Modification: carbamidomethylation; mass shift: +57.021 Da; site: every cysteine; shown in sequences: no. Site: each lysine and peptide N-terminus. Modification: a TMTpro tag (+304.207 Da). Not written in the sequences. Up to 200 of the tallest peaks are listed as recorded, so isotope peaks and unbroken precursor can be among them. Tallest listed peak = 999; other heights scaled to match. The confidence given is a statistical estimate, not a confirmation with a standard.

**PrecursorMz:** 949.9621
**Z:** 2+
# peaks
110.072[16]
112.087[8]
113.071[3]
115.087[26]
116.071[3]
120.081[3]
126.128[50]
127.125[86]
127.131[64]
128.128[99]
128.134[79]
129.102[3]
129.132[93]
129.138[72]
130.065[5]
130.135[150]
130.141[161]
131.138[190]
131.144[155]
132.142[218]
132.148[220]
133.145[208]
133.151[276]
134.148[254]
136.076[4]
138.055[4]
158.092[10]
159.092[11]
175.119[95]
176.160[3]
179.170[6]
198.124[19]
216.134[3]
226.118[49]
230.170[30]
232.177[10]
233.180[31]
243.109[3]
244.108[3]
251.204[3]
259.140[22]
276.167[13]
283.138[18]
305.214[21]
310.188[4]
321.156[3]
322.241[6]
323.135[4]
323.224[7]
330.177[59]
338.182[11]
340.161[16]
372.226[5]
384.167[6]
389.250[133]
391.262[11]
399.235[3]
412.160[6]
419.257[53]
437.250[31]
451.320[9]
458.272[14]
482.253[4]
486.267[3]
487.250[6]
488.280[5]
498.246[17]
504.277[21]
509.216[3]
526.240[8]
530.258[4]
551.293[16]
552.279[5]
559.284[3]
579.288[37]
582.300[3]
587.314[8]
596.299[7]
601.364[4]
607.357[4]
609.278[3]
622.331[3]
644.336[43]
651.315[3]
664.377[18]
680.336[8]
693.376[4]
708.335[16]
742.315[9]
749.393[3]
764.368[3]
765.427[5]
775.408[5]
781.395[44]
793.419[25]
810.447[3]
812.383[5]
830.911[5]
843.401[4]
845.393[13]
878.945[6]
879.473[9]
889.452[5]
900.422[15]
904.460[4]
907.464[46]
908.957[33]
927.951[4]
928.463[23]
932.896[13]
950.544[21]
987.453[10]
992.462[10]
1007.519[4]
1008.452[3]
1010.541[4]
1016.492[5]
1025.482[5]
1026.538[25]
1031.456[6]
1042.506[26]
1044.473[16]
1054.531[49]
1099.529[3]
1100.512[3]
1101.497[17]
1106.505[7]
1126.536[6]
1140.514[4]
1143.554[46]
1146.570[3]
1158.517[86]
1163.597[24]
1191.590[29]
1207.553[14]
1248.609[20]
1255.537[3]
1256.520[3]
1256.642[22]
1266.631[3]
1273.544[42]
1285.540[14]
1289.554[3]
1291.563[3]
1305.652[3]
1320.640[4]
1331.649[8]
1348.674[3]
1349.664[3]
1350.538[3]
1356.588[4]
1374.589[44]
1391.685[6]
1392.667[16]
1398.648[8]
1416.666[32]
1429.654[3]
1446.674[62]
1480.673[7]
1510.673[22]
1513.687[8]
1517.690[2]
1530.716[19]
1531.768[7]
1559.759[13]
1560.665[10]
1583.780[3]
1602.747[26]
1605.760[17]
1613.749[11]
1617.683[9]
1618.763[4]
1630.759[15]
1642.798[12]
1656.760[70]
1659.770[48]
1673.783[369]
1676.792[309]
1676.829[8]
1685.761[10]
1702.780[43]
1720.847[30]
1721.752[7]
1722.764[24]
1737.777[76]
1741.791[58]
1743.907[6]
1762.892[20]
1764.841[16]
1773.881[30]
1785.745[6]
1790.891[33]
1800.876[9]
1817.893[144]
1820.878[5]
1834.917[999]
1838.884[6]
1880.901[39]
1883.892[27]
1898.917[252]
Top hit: NCLTNFHGM[Oxidation]DLTR
Confidence in the match: 0.99
Chemical formula: C73[13C]7H128N22[15N]2O25S2
Calculated mass: 1897.9099 Da
Error: -0.2 ppm
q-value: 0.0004
Protein match: Small ribosomal subunit protein eS1 (RPS3A, A0A9F2R6D6)
Residues: 95-107
Taxon: Python bivittatus
Observed mass: 1897.910 Da
Residues whose order the peaks leave open: none
Assignments: 110.07 [imm H]; 112.09 [imm R-NH3]; 120.08 [imm F]; 126.13 [reporter]; 127.13 [reporter]; 127.13 [reporter]; 128.13 [reporter]; 128.13 [reporter]; 129.13 [reporter]; 129.14 [reporter]; 130.14 [reporter]; 130.14 [reporter]; 131.14 [reporter]; 131.14 [reporter]; 132.14 [reporter]; 132.15 [reporter]; 133.15 [reporter]; 133.15 [reporter]; 134.15 [reporter]; 158.09 [y1-NH3]; 175.12 [y1]; 259.14 [y2-NH3]; 276.17 [y2]; 305.21 [cleaved tag]; 372.23 [y3-NH3]; 389.25 [y3]; 391.26 [a1]; 419.26 [b1]; 486.27 [y4-H2O]; 487.25 [y4-NH3]; 504.28 [y4]; 551.29 [a2]; 579.29 [b2]; 587.31 [y5-CH4SO]; 596.30 [b7++]; 644.34 [y6-CH4SO]; 651.32 [y5]; 664.38 [a3]; 708.34 [y6]; 765.43 [a4]; 775.41 [b4-H2O]; 781.40 [y7-CH4SO]; 793.42 [b4]; 812.38 [b11++]; 845.39 [y7]; 879.47 [a5]; 889.45 [b5-H2O]; 907.46 [b5]; 928.46 [y8-CH4SO]; 992.46 [y8]; 1026.54 [a6]; 1042.51 [y9-CH4SO]; 1054.53 [b6]; 1106.51 [y9]; 1143.55 [y10-CH4SO]; 1163.60 [a7]; 1191.59 [b7]; 1207.55 [y10]; 1248.61 [b8]; 1256.64 [y11-CH4SO]; 1320.64 [y11]; 1331.65 [b9-CH4SO]; 1416.67 [y12-CH4SO]; 1446.67 [b10-CH4SO]; 1480.67 [y12]; 1510.67 [b10]; 1559.76 [b11-CH4SO]; 1605.76 [b11-H2O]; 1898.92 [prec]

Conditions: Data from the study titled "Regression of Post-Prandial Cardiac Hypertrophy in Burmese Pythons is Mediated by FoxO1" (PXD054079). Material from Python bivittatus was analysed. Sample conditions: material: heart ventricle tissue; mixed: pooled feeding timepoints (TMT multiplex). Protease: trypsin. Which instrument? Q Exactive HF-X. Fragment peaks have been charge-reduced to 1+ wherever their charge could be determined.